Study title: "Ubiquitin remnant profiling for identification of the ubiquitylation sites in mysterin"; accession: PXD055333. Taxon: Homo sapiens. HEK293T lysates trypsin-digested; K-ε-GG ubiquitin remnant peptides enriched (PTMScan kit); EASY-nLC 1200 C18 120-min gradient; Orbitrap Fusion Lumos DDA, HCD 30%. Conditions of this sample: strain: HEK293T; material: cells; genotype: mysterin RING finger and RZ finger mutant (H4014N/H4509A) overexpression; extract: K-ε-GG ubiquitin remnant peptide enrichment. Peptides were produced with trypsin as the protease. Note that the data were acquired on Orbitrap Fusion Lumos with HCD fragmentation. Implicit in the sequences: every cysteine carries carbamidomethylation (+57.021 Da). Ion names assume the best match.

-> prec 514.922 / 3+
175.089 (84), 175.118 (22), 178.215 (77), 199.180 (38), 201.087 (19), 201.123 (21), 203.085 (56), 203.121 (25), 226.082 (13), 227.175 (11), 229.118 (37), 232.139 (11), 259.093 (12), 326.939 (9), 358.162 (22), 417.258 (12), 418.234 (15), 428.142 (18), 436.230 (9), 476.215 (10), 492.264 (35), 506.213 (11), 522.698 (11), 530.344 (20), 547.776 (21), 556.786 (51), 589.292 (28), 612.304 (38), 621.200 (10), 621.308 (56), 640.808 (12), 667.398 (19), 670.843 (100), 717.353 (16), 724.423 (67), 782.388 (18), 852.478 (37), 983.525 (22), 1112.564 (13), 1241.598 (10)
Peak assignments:
ion	m/z
y1 +R	175.118
y2 +K[GG]	417.258
y3 +L	530.344
y4 +H	667.398
y5 +G	724.423
y6 +Q	852.478
y7 +M	983.525
y7 2+	492.264
y8 +E	1112.564
y8 2+	556.786
y9 +E	1241.598
y9 2+	621.308
y10 2+ +V	670.843
b2 +AM	203.085
y6-NH3 2+	418.234
y8-H2O 2+	547.776
y9-H2O 2+	612.304
a2	175.089
internal VE-CO	201.123
internal VE	229.118
internal EE	259.093
internal VEE	358.162
internal QGHL	436.230
Best candidate: AMVEEMQGHLK[GG]R - 0.99
Molecular formula: C63H107N21O20S2
Calculated monoisotopic mass: 1541.7443 Da
Backbone bonds with an ion: 10 of 11
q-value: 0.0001
Protein match: Transducin beta-like protein 2 (TBL2, Q9Y4P3)
Position in protein: 407-418
Species: Homo sapiens
Observed mass: 1541.744 Da
Stretches of unproven order: A1-M2